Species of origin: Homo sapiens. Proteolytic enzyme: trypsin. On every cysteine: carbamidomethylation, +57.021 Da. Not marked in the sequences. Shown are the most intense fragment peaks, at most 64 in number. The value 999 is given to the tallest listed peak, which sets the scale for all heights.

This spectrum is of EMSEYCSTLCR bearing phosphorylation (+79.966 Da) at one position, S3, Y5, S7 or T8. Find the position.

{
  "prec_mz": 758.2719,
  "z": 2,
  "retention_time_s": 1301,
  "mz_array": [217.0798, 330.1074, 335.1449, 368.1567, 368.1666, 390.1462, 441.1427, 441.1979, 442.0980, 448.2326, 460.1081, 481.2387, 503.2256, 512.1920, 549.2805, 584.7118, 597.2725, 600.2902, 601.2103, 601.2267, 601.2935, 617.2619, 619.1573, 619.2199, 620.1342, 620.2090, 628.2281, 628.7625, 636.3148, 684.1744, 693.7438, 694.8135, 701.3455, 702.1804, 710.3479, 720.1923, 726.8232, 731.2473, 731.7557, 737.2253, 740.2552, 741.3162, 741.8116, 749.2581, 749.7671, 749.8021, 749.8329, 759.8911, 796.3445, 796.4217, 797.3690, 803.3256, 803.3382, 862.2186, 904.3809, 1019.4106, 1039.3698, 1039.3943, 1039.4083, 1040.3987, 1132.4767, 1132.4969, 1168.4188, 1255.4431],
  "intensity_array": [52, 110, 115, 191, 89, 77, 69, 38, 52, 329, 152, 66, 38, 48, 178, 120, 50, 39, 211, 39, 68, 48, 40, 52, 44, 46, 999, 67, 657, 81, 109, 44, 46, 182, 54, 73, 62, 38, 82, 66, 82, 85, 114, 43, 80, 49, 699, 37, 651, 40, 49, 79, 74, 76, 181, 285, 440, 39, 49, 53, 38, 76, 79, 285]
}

Localization to Y5 is in line with y8^2 at 584.7118, y7 at 1039.3698 and y8 at 1168.4188; localization to S3 is not. Supporting ion data: y5 at 636.3148, b5 at 720.1923 and y6 at 796.3445. Fit: Y5, not S7. The modification must be on Y5, not on T8, to fit y4 at 549.2805, y5 at 636.3148 and y6 at 796.3445. The modification is located at Y5, i.e. EMSEY(+79.97)CSTLCR.

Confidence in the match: very high, 99%
Assigned peaks:
217.0798  int(SE)
330.1074  b3-H2O
335.1449  y2
442.0980  int(SEY(+79.97)-H2O)
448.2326  y3
460.1081  int(SEY(+79.97))
549.2805  y4
584.7118  y8^2
619.2199  y9-H2O^2
628.2281  y9^2
636.3148  y5
693.7438  y10^2
702.1804  b5-H2O
720.1923  b5
749.2581  parent-H2O^2
796.3445  y6
862.2186  b6-H2O
1039.3698  y7
1168.4188  y8
1255.4431  y9